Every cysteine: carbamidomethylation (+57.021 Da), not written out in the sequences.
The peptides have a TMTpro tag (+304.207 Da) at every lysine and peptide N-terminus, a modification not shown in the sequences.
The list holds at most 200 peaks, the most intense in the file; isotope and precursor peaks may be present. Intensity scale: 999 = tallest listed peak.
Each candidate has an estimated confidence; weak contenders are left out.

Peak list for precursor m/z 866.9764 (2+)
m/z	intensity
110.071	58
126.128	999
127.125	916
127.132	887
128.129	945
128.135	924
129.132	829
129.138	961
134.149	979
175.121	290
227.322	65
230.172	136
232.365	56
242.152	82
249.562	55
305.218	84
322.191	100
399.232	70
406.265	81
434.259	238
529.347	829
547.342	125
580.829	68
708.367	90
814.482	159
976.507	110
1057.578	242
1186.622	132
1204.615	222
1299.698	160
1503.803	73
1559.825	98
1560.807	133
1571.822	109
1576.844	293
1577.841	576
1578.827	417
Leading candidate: EIENEGLDIQLR, 99%
Formula: C68[13C]7H126N18[15N]2O26
Monoisotopic mass: 1731.9328 Da
Share of listed intensity explained: 82%
Cleavages seen: 7 of 11
Organism: Mus musculus
Precursor neutral mass: 1731.938 Da
Identified fragments: 126.128 reporter ion, 134.149 reporter ion, 129.138 reporter ion, 128.129 reporter ion, 128.135 reporter ion, 127.125 reporter ion, 127.132 reporter ion, 129.132 reporter ion, 529.347 y4, 175.121 y1, 1057.578 y9, 434.259 b1, 1204.615 b8, 1299.698 y11, 814.482 y7, 1186.622 y10, 547.342 b2, 976.507 b6, 305.218 cleaved tag, 242.152 int(IQ), 406.265 a1, 399.232 y3-NH3

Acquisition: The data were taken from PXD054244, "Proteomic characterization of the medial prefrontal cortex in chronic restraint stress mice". Source organism: Mus musculus. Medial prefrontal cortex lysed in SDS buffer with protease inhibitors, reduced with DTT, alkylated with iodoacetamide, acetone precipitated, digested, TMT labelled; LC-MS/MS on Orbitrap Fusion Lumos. Sample conditions: material: medial prefrontal cortex. Proteolysis was carried out with trypsin. MS/MS acquired on Orbitrap Fusion Lumos.